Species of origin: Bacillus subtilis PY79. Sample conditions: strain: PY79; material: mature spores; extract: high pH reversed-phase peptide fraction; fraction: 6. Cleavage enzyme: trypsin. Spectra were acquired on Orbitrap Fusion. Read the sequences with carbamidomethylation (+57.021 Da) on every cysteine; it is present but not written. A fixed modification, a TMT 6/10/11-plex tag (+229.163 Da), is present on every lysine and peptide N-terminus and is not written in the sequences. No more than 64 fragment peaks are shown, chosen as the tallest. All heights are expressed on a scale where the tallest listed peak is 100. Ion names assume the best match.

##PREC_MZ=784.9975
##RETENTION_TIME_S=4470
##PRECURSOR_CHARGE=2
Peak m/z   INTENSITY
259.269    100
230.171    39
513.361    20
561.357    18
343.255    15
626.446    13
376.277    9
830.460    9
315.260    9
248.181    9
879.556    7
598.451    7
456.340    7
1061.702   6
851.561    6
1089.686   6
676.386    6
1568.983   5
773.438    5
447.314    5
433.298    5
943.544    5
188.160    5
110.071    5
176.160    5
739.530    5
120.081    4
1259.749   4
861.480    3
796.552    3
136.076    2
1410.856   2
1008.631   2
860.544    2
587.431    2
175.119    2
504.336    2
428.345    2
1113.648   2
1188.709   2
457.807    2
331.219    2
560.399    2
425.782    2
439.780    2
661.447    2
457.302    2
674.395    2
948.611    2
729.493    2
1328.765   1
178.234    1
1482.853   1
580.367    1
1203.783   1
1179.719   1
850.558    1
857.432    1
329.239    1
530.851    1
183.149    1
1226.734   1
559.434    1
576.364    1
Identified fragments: 230.171 -> intact tag; 315.260 -> a1; 343.255 -> b1; 376.277 -> y1; 428.345 -> a2; 433.298 -> y2; 456.340 -> b2; 504.336 -> y3; 513.361 -> b3; 561.357 -> y4; 598.451 -> a4; 626.446 -> b4; 676.386 -> y5; 739.530 -> b5; 773.438 -> y6; 796.552 -> b6; 830.460 -> y7; 943.544 -> y8; 1008.631 -> b8; 1113.648 -> y10; 1226.734 -> y11; 1568.983 -> precursor
Peptide: LIGIIGPN[Deamidated]GAGK
ID confidence: high
Other possibilities: none
Modified residues: deamidation on N8 | Precursor error: +6.4 ppm | Bonds covered: 11 of 11 | Observed mass: 1567.980 Da | Order taken from the database: none